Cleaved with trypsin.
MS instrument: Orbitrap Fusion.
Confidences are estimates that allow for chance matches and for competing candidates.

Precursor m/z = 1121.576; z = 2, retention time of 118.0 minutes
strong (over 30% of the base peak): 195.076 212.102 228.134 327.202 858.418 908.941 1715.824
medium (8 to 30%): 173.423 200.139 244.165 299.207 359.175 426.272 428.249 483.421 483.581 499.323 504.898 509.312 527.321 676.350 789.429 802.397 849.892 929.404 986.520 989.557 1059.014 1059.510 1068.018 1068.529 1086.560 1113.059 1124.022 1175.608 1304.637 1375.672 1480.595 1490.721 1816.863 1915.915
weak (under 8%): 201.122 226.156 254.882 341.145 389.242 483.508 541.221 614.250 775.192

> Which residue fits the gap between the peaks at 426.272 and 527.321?
Observed difference: 101.049. Matching residue: threonine (T). Residue mass: 101.048.

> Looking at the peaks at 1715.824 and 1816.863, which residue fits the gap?
The two peaks differ by 101.039; this matches threonine (T), residue mass 101.048.

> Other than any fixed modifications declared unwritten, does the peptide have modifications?
No.

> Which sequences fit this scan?
* NLVVTPQDAEADTVISAELEK (prob. 0.99)

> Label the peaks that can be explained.
200.139 is a2; 201.122 is int. VT; 228.134 is b2; 299.207 is a3; 327.202 is b3; 341.145 is int. PQD; 389.242 is y3; 426.272 is b4; 499.323 is a5; 509.312 is b5-H2O; 527.321 is b5; 541.221 is int. PQDAE; 676.350 is y6; 789.429 is y7; 849.892 is y16-NH3++; 858.418 is y16++; 908.941 is y17++; 989.557 is y9; 1086.560 is y10-H2O; 1113.059 is precursor-NH3++; 1175.608 is y11; 1304.637 is y12; 1375.672 is y13; 1490.721 is y14; 1715.824 is y16; 1816.863 is y17; 1915.915 is y18

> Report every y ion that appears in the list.
y3, y6, y7, y9, y11, y12, y13, y14, y16, y17 and y18.

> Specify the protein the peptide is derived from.
ABC transporter substrate-binding protein (WMQ36_00060, A0ABV1CZ05, Enterocloster hominis), residues 425 to 445.